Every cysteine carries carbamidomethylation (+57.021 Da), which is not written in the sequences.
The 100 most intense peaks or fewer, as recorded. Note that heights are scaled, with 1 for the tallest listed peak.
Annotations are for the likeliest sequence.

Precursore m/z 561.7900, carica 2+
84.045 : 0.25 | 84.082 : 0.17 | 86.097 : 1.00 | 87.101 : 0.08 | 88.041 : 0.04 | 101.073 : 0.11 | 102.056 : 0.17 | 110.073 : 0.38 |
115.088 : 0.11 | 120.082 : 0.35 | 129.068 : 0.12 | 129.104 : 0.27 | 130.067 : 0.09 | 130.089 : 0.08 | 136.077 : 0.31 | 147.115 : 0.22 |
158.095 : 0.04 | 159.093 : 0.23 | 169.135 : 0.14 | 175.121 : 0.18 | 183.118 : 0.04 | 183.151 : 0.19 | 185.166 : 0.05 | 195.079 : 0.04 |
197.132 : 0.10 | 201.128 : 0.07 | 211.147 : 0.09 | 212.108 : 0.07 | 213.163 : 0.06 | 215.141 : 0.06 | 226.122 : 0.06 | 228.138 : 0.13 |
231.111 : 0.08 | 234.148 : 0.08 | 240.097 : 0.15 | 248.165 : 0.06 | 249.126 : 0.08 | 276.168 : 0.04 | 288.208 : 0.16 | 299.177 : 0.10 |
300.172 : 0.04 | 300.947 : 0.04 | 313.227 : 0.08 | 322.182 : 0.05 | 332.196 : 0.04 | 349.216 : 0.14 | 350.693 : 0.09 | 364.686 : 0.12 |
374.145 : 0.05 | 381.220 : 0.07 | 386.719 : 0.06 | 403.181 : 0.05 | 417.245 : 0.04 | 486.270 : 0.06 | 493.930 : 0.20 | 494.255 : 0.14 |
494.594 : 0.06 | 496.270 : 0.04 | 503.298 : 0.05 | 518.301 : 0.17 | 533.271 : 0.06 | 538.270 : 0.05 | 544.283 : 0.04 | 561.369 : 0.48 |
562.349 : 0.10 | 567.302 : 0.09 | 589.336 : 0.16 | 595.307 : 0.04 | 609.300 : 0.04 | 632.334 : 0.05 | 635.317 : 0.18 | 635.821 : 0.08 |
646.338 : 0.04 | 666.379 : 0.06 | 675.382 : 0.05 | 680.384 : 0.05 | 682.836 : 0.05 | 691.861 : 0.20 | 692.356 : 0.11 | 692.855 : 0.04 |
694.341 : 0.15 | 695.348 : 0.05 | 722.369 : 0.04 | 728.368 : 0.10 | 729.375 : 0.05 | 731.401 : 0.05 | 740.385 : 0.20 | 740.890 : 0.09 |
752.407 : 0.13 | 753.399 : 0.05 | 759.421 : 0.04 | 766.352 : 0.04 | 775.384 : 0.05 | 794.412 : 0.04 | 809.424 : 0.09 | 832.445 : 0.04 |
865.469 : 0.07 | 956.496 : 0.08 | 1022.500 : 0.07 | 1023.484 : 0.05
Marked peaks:
y1	147.115
y2	234.148
y3	381.220
y4	567.302
y5	680.384
y7	865.469
y1-H2O	129.104
y1-NH3	130.089
b2-H2O	240.097
b5-H2O	538.270
a1	102.056
int ANL	299.177
imm. E-H2O	84.045
imm. K-NH3	84.082
imm. L/I	86.097
imm. Q	101.073
imm. F	120.082
imm. W	159.093
imm. L/I isotope	87.101
Hits:
1) EQANLWFSK, probability 98%
Theoretical neutral mass: 1121.5506 Da; Backbone bonds with an ion: 6 of 8; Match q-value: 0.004; Protein match: pre-rRNA 2'-O-ribose RNA methyltransferase FTSJ3 (FTSJ3, Q8IY81); Protein positions: 524-532; Observed mass: 1121.565 Da

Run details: Source species: Homo sapiens. The protease here was trypsin. Which instrument and fragmentation? Q Exactive and HCD.